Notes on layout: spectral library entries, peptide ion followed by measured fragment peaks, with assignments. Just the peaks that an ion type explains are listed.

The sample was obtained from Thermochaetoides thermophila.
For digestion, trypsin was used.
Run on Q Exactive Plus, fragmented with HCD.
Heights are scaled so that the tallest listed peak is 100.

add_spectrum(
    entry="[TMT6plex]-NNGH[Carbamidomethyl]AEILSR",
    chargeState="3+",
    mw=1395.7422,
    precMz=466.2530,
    ms2={
    110.071: (37.5, "H immonium"),
    112.087: (8.1, "R-NH3 immonium"),
    158.092: (15.3, "y1-NH3"),
    175.119: (50.8, "y1"),
    230.170: (66.4, "cleaved tag"),
    245.125: (11.8, "y2-NH3"),
    344.213: (12.2, "b1"),
    355.183: (86.0, "b4^2+"),
    375.235: (9.8, "y3"),
    390.702: (17.2, "b5^2+"),
    441.742: (8.8, "y7^2+"),
    455.223: (44.5, "b6^2+"),
    458.256: (18.3, "b2"),
    460.253: (11.7, "prec-H2O^3+"),
    460.581: (9.9, "prec-NH3^3+"),
    487.283: (14.6, "a3"),
    488.319: (28.9, "y4"),
    511.765: (9.0, "b7^2+"),
    515.277: (95.3, "b3"),
    599.352: (8.5, "y5-H2O"),
    617.362: (49.1, "y5"),
    688.400: (100.0, "y6"),
    882.477: (8.0, "y7")
}
)
Confidence: 90%

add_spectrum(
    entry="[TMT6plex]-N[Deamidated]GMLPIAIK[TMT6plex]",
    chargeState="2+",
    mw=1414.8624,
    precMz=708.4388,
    ms2={
    104.053: (8.6, "M immonium"),
    230.170: (48.9, "cleaved tag"),
    282.180: (4.6, "int(PIA)"),
    345.196: (100.0, "b1"),
    376.275: (84.0, "y1"),
    402.218: (4.3, "b2"),
    489.359: (18.4, "y2"),
    505.263: (6.7, "a3"),
    533.259: (25.1, "b3"),
    560.396: (25.5, "y3"),
    618.347: (16.6, "a4"),
    646.342: (43.1, "b4"),
    699.435: (7.4, "prec-H2O^2+"),
    743.395: (4.9, "b5"),
    770.533: (60.6, "y5"),
    856.479: (14.3, "b6"),
    883.615: (7.3, "y6"),
    927.516: (17.0, "b7"),
    1040.600: (10.8, "b8"),
    1071.679: (48.9, "y8")
}
)
Confidence: 99%

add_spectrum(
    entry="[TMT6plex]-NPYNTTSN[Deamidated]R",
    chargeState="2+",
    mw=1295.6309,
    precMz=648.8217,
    ms2={
    158.092: (9.3, "y1-NH3"),
    175.118: (76.9, "y1"),
    230.170: (58.0, "cleaved tag"),
    272.135: (16.3, "y2-H2O"),
    273.119: (9.2, "y2-NH3"),
    290.145: (16.2, "y2"),
    316.217: (24.4, "a1"),
    344.212: (85.7, "b1"),
    360.150: (9.3, "y3-NH3"),
    375.166: (6.3, "int(PYN)"),
    441.264: (5.5, "b2"),
    478.224: (4.7, "y4"),
    576.331: (6.4, "a3"),
    579.276: (5.6, "y5"),
    604.326: (15.2, "b3"),
    639.811: (21.8, "prec-H2O^2+"),
    640.305: (27.1, "prec-NH3^2+"),
    693.314: (8.3, "y6"),
    718.371: (20.8, "b4"),
    819.419: (13.4, "b5"),
    856.377: (6.6, "y7"),
    902.453: (5.4, "b6-H2O"),
    920.467: (14.6, "b6"),
    936.409: (6.2, "y8-NH3"),
    953.430: (100.0, "y8"),
    1007.497: (8.2, "b7"),
    1122.524: (38.3, "b8")
}
)
Confidence: 99%

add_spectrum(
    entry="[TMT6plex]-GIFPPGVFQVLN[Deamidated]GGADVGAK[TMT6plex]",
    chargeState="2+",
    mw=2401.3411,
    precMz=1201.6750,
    ms2={
    229.117: (9.8, "int(LN[Deamidated])"),
    230.169: (57.1, "cleaved tag"),
    287.190: (12.7, "b1"),
    351.202: (10.6, "int(PPGV)"),
    372.280: (23.1, "a2"),
    376.274: (43.8, "y1"),
    400.274: (68.3, "b2"),
    504.332: (25.1, "y3"),
    519.347: (28.7, "a3"),
    547.342: (100.0, "b3"),
    603.402: (54.6, "y4"),
    718.430: (8.4, "y5"),
    798.462: (23.5, "b6"),
    903.507: (98.2, "y8"),
    928.508: (38.0, "y17^2+"),
    929.009: (50.5, "y17^2+ 13C"),
    1001.503: (8.5, "y9-NH3"),
    1018.534: (46.0, "y9"),
    1044.610: (9.2, "b8"),
    1131.615: (26.0, "y10"),
    1172.663: (12.3, "b9"),
    1499.834: (12.5, "b12"),
    1505.815: (9.1, "y13")
}
)
Confidence: 99%

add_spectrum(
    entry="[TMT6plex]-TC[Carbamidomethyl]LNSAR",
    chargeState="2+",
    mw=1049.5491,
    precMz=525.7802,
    ms2={
    112.087: (11.5, "R-NH3 immonium"),
    158.092: (25.7, "y1-NH3"),
    175.118: (100.0, "y1"),
    229.129: (13.5, "y2-NH3"),
    230.169: (54.7, "cleaved tag"),
    246.155: (7.6, "y2"),
    303.222: (8.5, "a1"),
    316.160: (9.9, "y3-NH3"),
    331.217: (16.7, "b1"),
    333.187: (7.9, "y3"),
    430.202: (9.1, "y4-NH3"),
    447.228: (11.5, "y4"),
    491.247: (39.1, "b2"),
    516.773: (23.3, "prec-H2O^2+"),
    560.313: (10.9, "y5"),
    576.336: (10.8, "a3"),
    604.331: (36.2, "b3"),
    690.383: (8.5, "a4"),
    718.374: (55.4, "b4"),
    720.344: (30.8, "y6"),
    777.416: (14.2, "a5"),
    787.392: (17.5, "b5-H2O"),
    805.406: (60.1, "b5"),
    848.448: (19.4, "a6"),
    858.428: (11.0, "b6-H2O"),
    876.446: (36.3, "b6")
}
)
Confidence: 99%